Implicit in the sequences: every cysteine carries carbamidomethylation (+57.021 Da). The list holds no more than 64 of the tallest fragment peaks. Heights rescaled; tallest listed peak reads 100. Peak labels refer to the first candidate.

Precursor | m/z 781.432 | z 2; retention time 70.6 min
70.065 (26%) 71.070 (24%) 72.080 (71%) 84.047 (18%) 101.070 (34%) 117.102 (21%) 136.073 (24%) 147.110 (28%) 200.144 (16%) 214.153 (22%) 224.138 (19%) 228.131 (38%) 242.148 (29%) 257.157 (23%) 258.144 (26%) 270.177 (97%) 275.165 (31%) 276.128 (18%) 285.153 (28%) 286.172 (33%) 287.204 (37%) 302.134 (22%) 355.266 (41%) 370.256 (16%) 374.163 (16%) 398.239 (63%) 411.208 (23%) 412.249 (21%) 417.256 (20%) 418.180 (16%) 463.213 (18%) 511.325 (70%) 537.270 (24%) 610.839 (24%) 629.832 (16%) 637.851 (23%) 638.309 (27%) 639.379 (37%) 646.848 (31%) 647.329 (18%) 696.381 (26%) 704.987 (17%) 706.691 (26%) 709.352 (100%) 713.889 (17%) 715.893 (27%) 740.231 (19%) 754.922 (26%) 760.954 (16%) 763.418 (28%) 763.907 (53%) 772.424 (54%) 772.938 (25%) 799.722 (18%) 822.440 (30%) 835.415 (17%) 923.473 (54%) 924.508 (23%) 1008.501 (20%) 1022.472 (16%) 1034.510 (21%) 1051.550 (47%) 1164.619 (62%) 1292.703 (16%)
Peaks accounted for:
  537.270 y(4)
  638.309 y(5) +T
  709.352 y(6) +A
  822.440 y(7) +I
  923.473 y(8) +T
  1051.550 y(9) +Q
  1164.619 y(10) +L
  1292.703 y(11) +Q
  646.848 y(11)^2
  696.381 y(12)^2 +V
  270.177 b(3) +LGV
  398.239 b(4) +Q
  511.325 b(5) +L
  639.379 b(6) +Q
  258.144 y(2)-NH3
  1034.510 y(9)-NH3
  637.851 y(11)-H2O^2
  715.893 y(13)-H2O^2
  772.424 precursor-H2O^2
  214.153 internal QL-CO
  242.148 internal QL
  72.080 imm V
  101.070 imm Q
Leading candidate: LGVQLQTIATDFQK
How sure: 0.99
Could also be: n/a
Elemental formula: C70H116N18O22; Intensity explained: 51%; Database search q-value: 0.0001; Observed mass: 1560.849 Da

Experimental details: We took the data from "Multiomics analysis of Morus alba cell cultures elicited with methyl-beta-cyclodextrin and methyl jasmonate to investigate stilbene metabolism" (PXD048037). Species of origin: Morus alba. Sample conditions: material: suspension culture cells; extract: total protein, phenol extraction, tryptic digest. Protease for the digest: trypsin. Spectra were acquired by CID fragmentation; the instrument was 6550 iFunnel Q-TOF LC/MS.